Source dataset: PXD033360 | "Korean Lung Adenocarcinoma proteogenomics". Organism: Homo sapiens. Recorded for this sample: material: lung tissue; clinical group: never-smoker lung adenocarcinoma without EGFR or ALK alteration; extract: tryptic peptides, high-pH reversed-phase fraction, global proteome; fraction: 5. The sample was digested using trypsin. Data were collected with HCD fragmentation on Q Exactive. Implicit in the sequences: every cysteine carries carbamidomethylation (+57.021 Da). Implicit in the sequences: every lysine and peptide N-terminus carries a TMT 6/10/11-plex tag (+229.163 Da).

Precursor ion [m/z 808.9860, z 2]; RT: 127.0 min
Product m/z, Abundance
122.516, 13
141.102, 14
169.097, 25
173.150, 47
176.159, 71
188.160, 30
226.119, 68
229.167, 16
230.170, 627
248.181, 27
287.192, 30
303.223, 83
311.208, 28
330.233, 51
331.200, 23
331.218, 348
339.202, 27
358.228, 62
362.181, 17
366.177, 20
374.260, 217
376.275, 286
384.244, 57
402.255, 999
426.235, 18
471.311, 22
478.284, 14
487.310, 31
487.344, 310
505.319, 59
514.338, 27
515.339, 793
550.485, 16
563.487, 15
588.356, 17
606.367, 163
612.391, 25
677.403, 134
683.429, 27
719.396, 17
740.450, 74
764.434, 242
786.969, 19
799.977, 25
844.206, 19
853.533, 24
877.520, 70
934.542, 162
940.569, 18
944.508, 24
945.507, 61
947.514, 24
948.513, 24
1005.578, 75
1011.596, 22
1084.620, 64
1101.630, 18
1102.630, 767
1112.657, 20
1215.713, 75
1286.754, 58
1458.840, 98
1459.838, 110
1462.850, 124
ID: TALPAGLSATEK
ID confidence: 0.99
Mods: only the fixed ones
Monoisotopic mass: 1615.9551 Da
Precursor error: +1.5 ppm
Intensity explained: 85%
Bonds covered: 11 of 11
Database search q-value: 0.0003
Protein match: Coiled-coil domain-containing protein 93 (CCDC93, Q567U6)
Organism: Homo sapiens
Observed mass: 1615.957 Da
Residues whose order the peaks leave open: none
Fragment ions: 402.255: b2 | 515.339: b3 | 1102.630: y9 | 230.170: cleaved tag | 331.218: b1 | 487.344: a3 | 376.275: y1 | 764.434: y5 | 374.260: a2 | 606.367: y3 | 934.542: y7 | 677.403: y4 | 303.223: a1 | 1005.578: y8 | 1215.713: y10 | 740.450: b6 | 877.520: y6 | 226.119: int. PAG | 1084.620: y9-H2O | 505.319: y2 | 1286.754: y11 | 384.244: b2-H2O | 487.310: y2-H2O | 683.429: b5 | 339.202: int. LPAG | 612.391: b4 | 169.097: int. PA | 799.977: precursor-H2O++ | 853.533: b7 | 1011.596: b9 | 1112.657: b10 | 426.235: int. PAGLS | 940.569: b8 | 588.356: y3-H2O | 141.102: int. PA-CO